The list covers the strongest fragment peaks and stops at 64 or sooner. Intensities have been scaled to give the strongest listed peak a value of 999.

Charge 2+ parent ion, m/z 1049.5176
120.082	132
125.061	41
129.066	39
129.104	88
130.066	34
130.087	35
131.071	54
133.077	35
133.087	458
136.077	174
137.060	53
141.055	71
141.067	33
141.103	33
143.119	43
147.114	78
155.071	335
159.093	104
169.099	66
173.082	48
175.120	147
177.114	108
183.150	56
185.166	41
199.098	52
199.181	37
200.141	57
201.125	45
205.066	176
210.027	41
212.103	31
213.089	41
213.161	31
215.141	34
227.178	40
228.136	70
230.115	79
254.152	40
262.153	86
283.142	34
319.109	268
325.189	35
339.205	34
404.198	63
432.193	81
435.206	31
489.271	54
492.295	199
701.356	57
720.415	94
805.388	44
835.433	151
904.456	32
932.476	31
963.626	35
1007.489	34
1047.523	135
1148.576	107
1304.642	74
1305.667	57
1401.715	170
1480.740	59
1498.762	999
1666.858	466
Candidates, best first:
  GM[Oxidation]NLPAPPGVTPDDLDAFVR - 0.99
Molecular formula: C92H144N24O30S
Error: +0.3 ppm
Explained intensity: 59%
Bond coverage: 12 of 19
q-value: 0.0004
Taxon: Homo sapiens
Order not shown by the fragments: G1-M2, P5-A6, G9-T11, L15-D16, A17-V19
Peak labels: 1498.762 (y14), 1666.858 (y16), 319.109 (b3), 492.295 (y4), 205.066 (b2), 1401.715 (y13), 835.433 (y7), 175.120 (y1), 1047.523 (y9), 120.082 (imm. F), 1148.576 (b12), 720.415 (y6), 432.193 (b4), 1304.642 (y12), 228.136 (int(NL)), 169.099 (int(PA)), 404.198 (a4), 1480.740 (y14-H2O), 701.356 (y13^2), 200.141 (int(NL-CO)), 201.125 (int(VT)), 213.089 (int(PD)), 254.152 (int(PGV)), 325.189 (int(NLP)), 141.103 (int(PA-CO)), 141.067 (b2-CH4SO), 932.476 (b10-H2O)

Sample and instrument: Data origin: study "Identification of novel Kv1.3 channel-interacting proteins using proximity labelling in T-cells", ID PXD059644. Organism: Homo sapiens. Cells labelled with 200 µM biotin for 1 h, lysed in 8 M urea; streptavidin affinity purification or bulk lysate; trypsin/LysC digestion, HLB desalting; Evosep LC (30 samples/day), Q Exactive Plus, label-free DDA. Sample details: strain: Jurkat clone E6-1; material: cells; medium: RPMI-1640 with 10% FBS. enzyme=trypsin. The software merged each recognised isotope cluster into one peak at charge 1.